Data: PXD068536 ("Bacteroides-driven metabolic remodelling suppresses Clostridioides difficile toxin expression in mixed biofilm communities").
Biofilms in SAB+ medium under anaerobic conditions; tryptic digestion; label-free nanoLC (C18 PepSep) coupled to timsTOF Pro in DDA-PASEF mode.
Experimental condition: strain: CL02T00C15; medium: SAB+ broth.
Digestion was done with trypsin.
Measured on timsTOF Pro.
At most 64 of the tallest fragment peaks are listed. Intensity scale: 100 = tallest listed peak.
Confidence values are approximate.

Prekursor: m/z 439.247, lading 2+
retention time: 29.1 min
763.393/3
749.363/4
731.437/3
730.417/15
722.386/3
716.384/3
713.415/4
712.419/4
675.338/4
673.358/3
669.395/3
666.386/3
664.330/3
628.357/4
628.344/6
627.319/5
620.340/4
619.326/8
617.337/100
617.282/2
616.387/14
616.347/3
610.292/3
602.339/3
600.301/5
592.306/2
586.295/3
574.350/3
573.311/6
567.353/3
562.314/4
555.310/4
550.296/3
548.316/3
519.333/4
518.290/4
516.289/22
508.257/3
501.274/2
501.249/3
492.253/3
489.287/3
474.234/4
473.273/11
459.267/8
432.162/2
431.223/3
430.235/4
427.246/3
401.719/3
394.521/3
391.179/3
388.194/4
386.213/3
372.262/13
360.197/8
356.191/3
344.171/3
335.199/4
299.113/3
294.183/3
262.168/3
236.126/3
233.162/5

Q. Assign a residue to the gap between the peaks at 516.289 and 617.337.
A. The residue mass of threonine (T) is 101.048, which matches the gap of 101.048.

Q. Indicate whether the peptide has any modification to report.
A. Nope.

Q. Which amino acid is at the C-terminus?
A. It is arginine (R).

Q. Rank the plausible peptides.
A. FLTGVQGR
P(correct): 99%

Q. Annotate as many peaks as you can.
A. {"617.337": "y6", "516.289": "y5", "730.417": "y7", "360.197": "y3", "459.267": "y4", "628.344": "b6-H2O", "600.301": "y6-NH3", "233.162": "a2", "518.290": "b5", "430.235": "p-H2O 2+", "712.419": "y7-H2O"}

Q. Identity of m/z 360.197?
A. Peak m/z 360.197 -> y3: the last 3 residues (QGR), charge 1+.